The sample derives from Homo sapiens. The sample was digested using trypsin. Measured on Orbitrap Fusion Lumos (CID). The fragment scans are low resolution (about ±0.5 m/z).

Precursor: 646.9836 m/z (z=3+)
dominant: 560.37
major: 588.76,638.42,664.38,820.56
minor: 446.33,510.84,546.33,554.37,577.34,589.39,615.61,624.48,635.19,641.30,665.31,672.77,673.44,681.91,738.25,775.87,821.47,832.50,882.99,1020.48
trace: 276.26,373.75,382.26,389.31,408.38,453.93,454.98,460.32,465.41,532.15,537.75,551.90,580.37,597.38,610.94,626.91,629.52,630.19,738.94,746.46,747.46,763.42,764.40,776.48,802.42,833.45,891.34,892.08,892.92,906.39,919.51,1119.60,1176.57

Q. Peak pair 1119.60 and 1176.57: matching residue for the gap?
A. gap=56.97; residue=glycine (G); residue mass=57.02

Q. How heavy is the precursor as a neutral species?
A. That works out to 1937.929 Da: (m/z − 1.00728) × 3.

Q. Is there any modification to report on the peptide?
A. Yes, it bears a TMT 6/10/11-plex tag on the N-terminus and carbamidomethylation on C5.

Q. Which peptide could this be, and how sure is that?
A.
#1 [TMT6plex]-QEQMC[Carbamidomethyl]NVGVSMGLTR | firm

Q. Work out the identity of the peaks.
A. y2 276.26, y3 389.31, y4 446.33, y9 2+ 460.32, b7 2+ 560.37, y5 577.34, b9 2+ 638.42, y6 664.38, y6 isotope 665.31, b10 2+ 681.91, y7 763.42, y7 isotope 764.40, b12 2+ 775.87, y8-H2O 802.42, y8 820.56, y8 isotope 821.47, b13 2+ 832.50, b14 2+ 882.99, b5 906.39, y9 919.51, b6 1020.48, b7 1119.60, b8 1176.57

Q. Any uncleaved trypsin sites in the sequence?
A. The peptide contains none.

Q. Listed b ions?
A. b5, b6, b7, b8, b9, b10, b12, b13 and b14.

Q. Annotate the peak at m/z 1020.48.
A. m/z 1020.48 is labelled b6, which refers to the first 6 residues (QEQMCN), charge 1+.

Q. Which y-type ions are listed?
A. y2, y3, y4, y5, y6, y7, y8 and y9.